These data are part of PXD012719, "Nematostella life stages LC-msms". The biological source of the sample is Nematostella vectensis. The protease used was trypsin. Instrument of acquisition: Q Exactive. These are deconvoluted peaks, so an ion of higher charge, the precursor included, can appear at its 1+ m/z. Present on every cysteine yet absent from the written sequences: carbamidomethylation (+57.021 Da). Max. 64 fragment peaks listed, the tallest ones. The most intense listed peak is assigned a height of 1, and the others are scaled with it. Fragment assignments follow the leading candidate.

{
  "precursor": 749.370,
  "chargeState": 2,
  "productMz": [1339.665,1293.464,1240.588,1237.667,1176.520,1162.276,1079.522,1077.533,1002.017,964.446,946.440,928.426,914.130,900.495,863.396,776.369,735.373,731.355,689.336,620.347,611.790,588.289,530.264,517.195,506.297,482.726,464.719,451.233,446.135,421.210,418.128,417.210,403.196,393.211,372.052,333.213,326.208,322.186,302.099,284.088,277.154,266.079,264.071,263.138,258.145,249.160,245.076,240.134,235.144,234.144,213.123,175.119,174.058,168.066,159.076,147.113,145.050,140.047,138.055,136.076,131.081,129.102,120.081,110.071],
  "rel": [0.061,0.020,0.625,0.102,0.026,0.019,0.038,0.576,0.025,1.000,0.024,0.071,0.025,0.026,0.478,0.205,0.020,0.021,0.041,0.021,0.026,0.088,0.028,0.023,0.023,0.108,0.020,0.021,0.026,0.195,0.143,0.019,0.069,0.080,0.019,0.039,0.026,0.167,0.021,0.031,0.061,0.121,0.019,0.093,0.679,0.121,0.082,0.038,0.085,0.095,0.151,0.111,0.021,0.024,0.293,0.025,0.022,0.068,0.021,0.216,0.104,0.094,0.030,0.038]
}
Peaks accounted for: 175.119 is y1, 322.186 is y2, 451.233 is y3, 588.289 is y4, 689.336 is y5, 776.369 is y6, 863.396 is y7, 964.446 is y8, 482.726 is y8++, 1077.533 is y9, 1240.588 is y10, 1339.665 is y11, 159.076 is b2, 258.145 is b3, 421.210 is b4, 946.440 is y8-H2O, 530.264 is y9-H2O++, 611.790 is y10-H2O++, 240.134 is b3-H2O, 403.196 is b4-H2O, 131.081 is a2, 393.211 is a4, 235.144 is int. VY-CO, 249.160 is int. YL-CO, 263.138 is int. VY, 277.154 is int. YL, 110.071 is imm H, 120.081 is imm F, 136.076 is imm Y
Candidates:
1. SAVYLTSSTHEFR | 0.99
Modified residues: none
Formula: C66H100N18O22
Monoisotopic mass: 1496.7260 Da
Intensity explained: 79%
Cleavages seen: 11 of 12
Observed mass: 1496.725 Da
Residues whose order the peaks leave open: S1-A2